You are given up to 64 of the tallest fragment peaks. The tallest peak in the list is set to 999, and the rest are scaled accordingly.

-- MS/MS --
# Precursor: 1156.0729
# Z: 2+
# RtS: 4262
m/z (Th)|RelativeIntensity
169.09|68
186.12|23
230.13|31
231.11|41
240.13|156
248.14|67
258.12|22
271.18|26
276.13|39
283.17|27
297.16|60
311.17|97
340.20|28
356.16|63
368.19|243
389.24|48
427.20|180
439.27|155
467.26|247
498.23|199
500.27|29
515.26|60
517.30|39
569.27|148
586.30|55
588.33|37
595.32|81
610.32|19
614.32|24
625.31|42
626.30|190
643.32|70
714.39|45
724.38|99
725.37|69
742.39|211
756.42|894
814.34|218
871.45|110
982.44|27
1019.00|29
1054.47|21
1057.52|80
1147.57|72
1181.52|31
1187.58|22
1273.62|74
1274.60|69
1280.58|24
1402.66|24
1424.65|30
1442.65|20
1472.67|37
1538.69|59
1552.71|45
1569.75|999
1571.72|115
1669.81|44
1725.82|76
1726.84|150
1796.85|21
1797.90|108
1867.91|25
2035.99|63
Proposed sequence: QFPAAAGVPAQSEWDPAAQLEK
Confidence: confident, 99%
Lower-ranked matches: none found
Mods: none; Calculated monoisotopic mass: 2310.1281 Da; Bonds covered: 14 of 21; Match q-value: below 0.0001; Measured neutral mass: 2310.131 Da
Matched peaks: 240.13 PAA internal; 248.14 a2; 258.12 b2-H2O; 276.13 b2; 297.16 PAQ internal; 311.17 PAAA internal; 356.16 b3-NH3; 368.19 PAAQ internal; 389.24 y3; 427.20 b4-NH3; 467.26 PAAAGV internal; 498.23 b5-NH3; 500.27 y4-NH3; 515.26 b5; 517.30 y4; 569.27 b6-NH3; 586.30 b6; 588.33 y5; 610.32 PAAQLE internal; 625.31 b7-H2O; 626.30 b7-NH3; 643.32 b7; 714.39 a8; 724.38 b8-H2O; 725.37 b8-NH3; 742.39 b8; 756.42 y7; 871.45 y8; 1057.52 y9; 1147.57 precursor-NH3²⁺; 1273.62 y11; 1538.69 b15-NH3; 1552.71 y14-NH3; 1569.75 y14; 1725.82 y16; 1867.91 y18; 2035.99 b20

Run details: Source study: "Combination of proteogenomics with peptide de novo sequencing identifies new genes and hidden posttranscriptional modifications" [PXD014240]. This one is from Sordaria macrospora. Conditions of this sample: strain: R19027 (wild type); genotype: wild type; genome: PRJNA391581; material: mycelium; time: 7 days; medium: BMM liquid medium; method: trypsin digestion, pH 8. Proteins were subjected to digestion with trypsin.